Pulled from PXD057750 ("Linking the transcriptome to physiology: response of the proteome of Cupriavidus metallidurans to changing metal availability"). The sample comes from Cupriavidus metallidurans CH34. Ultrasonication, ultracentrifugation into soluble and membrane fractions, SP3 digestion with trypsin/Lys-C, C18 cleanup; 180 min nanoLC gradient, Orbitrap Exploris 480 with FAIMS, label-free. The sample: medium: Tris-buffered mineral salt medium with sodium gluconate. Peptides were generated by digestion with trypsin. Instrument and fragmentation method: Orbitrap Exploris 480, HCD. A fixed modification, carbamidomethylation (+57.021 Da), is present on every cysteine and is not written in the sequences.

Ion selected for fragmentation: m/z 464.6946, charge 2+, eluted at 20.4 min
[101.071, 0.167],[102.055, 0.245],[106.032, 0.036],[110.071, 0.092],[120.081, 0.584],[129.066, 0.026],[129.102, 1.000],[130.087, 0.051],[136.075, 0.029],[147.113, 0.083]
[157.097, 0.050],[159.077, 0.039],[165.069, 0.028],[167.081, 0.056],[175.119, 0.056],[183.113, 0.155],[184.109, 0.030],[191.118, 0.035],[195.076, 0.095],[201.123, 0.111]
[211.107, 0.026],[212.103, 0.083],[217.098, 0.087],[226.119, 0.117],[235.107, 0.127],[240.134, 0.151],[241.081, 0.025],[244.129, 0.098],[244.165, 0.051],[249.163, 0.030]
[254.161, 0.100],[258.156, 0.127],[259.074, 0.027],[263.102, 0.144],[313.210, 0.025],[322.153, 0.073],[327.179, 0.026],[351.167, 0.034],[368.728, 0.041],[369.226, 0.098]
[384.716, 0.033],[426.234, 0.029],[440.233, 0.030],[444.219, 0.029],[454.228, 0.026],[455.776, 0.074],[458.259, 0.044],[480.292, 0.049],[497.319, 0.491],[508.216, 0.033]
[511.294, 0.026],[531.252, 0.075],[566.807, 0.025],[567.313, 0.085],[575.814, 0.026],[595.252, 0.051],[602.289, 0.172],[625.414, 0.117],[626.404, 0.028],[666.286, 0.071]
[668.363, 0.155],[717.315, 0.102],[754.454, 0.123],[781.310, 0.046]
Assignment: FDASADM(+15.99)R - firm, 99%
PTMs: oxidation on M7 | Chemical formula: C37H57N11O15S | Calculated mass: 927.3756 Da | Explained intensity: 26% | Source protein: ABC-type transporter, periplasmic component: HAAT family (Rmet_0920, Q1LPX0) | Residues: 150-157 | Measured neutral mass: 927.375 Da | Order taken from the database: A5-D6
Explained peaks: 120.081 immonium F, 175.119 y(1), 235.107 a(2), 258.156 y(2)-CH4SO, 263.102 b(2), 322.153 y(2), 444.219 y(4)-CH4SO, 508.216 y(4), 531.252 y(5)-CH4SO, 595.252 y(5), 602.289 y(6)-CH4SO, 666.286 y(6), 717.315 y(7)-CH4SO, 781.310 y(7)